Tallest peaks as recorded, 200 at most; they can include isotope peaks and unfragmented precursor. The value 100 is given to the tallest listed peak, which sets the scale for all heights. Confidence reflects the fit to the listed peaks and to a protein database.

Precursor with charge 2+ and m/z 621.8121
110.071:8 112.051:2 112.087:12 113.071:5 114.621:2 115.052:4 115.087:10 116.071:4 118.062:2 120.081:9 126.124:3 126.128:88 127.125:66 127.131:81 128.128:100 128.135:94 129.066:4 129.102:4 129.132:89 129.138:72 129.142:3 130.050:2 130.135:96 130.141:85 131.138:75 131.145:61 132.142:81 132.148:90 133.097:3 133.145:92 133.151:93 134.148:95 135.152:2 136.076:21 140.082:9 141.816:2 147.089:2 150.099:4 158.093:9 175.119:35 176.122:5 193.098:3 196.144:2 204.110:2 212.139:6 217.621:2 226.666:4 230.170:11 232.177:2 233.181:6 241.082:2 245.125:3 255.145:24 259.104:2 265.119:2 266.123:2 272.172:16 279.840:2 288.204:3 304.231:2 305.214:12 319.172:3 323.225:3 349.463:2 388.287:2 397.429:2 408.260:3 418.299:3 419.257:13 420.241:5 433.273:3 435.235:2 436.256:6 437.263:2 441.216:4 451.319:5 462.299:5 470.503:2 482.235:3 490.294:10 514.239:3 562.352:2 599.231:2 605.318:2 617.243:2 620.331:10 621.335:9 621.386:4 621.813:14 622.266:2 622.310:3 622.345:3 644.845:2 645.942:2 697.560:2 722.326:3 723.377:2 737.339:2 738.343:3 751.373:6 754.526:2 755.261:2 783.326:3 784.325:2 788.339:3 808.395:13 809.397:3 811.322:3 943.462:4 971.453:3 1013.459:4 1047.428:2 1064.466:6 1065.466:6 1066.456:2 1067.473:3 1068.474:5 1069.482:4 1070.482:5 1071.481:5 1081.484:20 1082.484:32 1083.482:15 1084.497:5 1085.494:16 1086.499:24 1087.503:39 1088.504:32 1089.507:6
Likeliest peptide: (+304.21)-GGSGGMGYPR
Assignment confidence: 99%
Competing matches: none
Molecular formula: C46[13C]7H84N14[15N]2O16S; Theoretical neutral mass: 1241.6147 Da; Precursor mass error: -4.1 ppm; Bonds covered: 6 of 9; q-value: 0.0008; Protein: GTP-binding protein 10 (GTPBP10, A4D1E9); Location: 25-34; Organism: Homo sapiens; Neutral mass: 1241.610 Da; Order not fixed by the main ion series: G1-G2, G4-M6
Peak labels:
112.087 immonium R-NH3
126.124 reporter ion
126.128 reporter ion
127.125 reporter ion
127.131 reporter ion
128.128 reporter ion
128.135 reporter ion
129.132 reporter ion
129.138 reporter ion
129.142 reporter ion
130.135 reporter ion
130.141 reporter ion
131.138 reporter ion
131.145 reporter ion
132.142 reporter ion
132.148 reporter ion
133.145 reporter ion
133.151 reporter ion
134.148 reporter ion
135.152 reporter ion
136.076 immonium Y
158.093 y1-NH3
175.119 y1
176.122 y1 13C
255.145 y2-NH3
259.104 int. GSGG
272.172 y2
305.214 intact tag
419.257 b2
435.235 y3
621.813 precursor²⁺
622.310 precursor²⁺ 13C
723.377 a6
737.339 y7
751.373 b6
808.395 b7
809.397 b7 13C
943.462 a8
971.453 b8

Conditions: The sample under study is from Homo sapiens. Conditions of this sample: strain: LNCaP; material: nuclear lysate. Digestion of the proteins employed trypsin. Run on Orbitrap Exploris 480, fragmented with HCD.